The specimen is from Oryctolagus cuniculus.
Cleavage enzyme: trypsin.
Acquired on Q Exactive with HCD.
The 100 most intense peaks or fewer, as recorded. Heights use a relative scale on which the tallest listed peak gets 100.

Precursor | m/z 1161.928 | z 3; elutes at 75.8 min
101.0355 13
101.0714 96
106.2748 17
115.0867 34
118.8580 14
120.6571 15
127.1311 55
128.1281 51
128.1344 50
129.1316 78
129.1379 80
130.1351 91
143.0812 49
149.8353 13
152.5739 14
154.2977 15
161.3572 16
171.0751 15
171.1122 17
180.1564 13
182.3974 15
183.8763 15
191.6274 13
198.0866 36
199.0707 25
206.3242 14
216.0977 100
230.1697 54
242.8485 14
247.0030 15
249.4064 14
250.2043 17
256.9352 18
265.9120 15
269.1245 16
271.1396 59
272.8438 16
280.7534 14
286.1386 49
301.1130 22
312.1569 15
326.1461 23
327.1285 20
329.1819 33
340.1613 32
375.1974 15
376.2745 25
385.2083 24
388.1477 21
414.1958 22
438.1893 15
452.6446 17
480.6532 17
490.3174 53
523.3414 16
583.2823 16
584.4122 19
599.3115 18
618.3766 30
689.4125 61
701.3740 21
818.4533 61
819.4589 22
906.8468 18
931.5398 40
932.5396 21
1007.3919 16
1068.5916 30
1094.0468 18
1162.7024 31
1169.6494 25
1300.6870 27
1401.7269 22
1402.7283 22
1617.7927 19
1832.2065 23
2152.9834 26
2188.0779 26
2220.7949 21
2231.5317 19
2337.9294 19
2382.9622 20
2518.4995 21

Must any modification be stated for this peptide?
Yes. Mods: a TMT 6/10/11-plex tag on K31.

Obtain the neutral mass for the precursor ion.
3482.762 Da, found by subtracting 1.00728 from the m/z and multiplying the difference by 3.

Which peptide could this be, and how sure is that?
AAQSQLSQGDLVVAIDGVNTDTMTHLEAQNK[TMT6plex]
Confidence in the match: secure

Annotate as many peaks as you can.
101.0714 is Imm-Q, 115.0867 is a(2)+, 127.1311 is reporter ion, 128.1281 is reporter ion, 128.1344 is reporter ion, 129.1316 is reporter ion, 129.1379 is reporter ion, 130.1351 is reporter ion, 143.0812 is b(2)+, 230.1697 is intact tag, 271.1396 is b(3)+, 286.1386 is int GDL, 301.1130 is int QGD, 329.1819 is int SQL, 340.1613 is b(4)-H2O+, 376.2745 is y(1)+, 385.2083 is int GDLV, 388.1477 is int SQGD, 414.1958 is int QGDL, 490.3174 is y(2)+, 599.3115 is b(6)+, 618.3766 is y(3)+, 689.4125 is y(4)+, 701.3740 is y(10)++, 818.4533 is y(5)+, 819.4589 is y(5)+ isotope, 931.5398 is y(6)+, 932.5396 is y(6)+ isotope, 1068.5916 is y(7)+, 1094.0468 is y(18)++, 1169.6494 is y(8)+, 1300.6870 is y(9)+, 1401.7269 is y(10)+, 1402.7283 is y(10)+ isotope, 1617.7927 is y(12)+